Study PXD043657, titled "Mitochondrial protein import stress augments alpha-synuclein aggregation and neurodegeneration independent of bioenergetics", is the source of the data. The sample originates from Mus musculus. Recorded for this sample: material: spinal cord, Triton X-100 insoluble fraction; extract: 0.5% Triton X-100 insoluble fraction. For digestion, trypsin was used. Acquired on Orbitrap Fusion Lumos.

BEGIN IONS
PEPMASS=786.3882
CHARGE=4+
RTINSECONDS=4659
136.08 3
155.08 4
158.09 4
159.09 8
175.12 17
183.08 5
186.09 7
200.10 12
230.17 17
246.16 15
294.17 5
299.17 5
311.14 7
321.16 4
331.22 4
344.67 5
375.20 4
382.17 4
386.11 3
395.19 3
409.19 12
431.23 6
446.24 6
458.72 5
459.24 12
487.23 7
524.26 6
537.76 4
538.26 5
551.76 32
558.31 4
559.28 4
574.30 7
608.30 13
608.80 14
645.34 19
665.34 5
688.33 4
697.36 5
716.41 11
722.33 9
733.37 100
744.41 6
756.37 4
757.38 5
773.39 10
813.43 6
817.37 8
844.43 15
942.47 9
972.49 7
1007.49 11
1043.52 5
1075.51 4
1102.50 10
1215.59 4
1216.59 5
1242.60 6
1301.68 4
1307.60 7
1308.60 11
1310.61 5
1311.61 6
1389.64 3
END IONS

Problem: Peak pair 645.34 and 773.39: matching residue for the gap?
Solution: The gap is 128.05, which matches glutamine (Q), residue mass 128.06.

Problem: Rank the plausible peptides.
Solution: RHHQEEVGELLGQIQGC[+57.0215]GAAQAQAQAEAR
P(correct): 99%

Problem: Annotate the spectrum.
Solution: [(551.76, "b9^2"), (645.34, "y6"), (175.12, "y1"), (844.43, "y8"), (246.16, "y2"), (608.80, "b10^2 13C"), (608.30, "b10^2"), (409.19, "b6^2"), (200.10, "int. AQ"), (1102.50, "b9"), (773.39, "y7"), (817.37, "b6"), (487.23, "b8^2"), (186.09, "int. GQ"), (574.30, "y5"), (972.49, "y9"), (446.24, "y4"), (431.23, "b3"), (299.17, "int. LGQ"), (757.38, "b13^2"), (344.67, "b5^2"), (294.17, "b2"), (458.72, "b7^2"), (1216.59, "b10 13C"), (1043.52, "y10"), (756.37, "y7-NH3"), (375.20, "y3"), (1215.59, "b10"), (688.33, "b5"), (559.28, "b4"), (158.09, "y1-NH3")]

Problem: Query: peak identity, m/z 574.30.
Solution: That's y5 at m/z 574.30, in other words the last 5 residues (QAEAR), charge 1+.

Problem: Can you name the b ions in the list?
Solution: b2, b3, b4, b5, b6, b7, b8, b9, b10 and b13.